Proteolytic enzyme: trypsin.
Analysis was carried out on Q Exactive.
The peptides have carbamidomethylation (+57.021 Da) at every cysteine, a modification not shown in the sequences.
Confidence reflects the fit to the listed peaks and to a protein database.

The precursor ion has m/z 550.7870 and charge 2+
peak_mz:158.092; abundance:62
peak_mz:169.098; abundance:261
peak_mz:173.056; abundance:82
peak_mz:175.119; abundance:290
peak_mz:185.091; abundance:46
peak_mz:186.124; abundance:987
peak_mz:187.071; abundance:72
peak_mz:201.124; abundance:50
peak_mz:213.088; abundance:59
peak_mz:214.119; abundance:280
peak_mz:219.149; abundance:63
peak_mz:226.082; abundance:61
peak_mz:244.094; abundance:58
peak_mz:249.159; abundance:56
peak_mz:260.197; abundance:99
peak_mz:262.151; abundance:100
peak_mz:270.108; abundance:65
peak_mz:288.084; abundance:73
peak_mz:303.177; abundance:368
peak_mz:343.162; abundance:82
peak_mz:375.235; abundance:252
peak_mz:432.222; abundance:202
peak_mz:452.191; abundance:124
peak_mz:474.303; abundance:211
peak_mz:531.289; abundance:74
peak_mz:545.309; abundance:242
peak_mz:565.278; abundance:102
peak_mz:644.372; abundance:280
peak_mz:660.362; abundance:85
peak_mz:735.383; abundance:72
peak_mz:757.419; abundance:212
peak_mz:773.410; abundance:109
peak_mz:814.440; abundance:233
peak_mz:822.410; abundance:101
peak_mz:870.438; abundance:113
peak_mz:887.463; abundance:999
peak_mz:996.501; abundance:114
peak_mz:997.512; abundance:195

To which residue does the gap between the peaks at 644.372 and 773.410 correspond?
Subtraction gives 129.038, which matches the residue mass of glutamate (E) (129.043).

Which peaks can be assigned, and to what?
y7 887.463 | a2 186.124 | y2 303.177 | y1 175.119 | b2 214.119 | y5 644.372 | y4 545.309 | y3 432.222 | y7-NH3 870.438 | y6 773.410 | int VNE 343.162 | y1-NH3 158.092 | int NE-H2O 226.082 | int NE 244.094

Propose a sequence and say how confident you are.
NVNEVLEQR
How sure: 0.99
Other possibilities: none close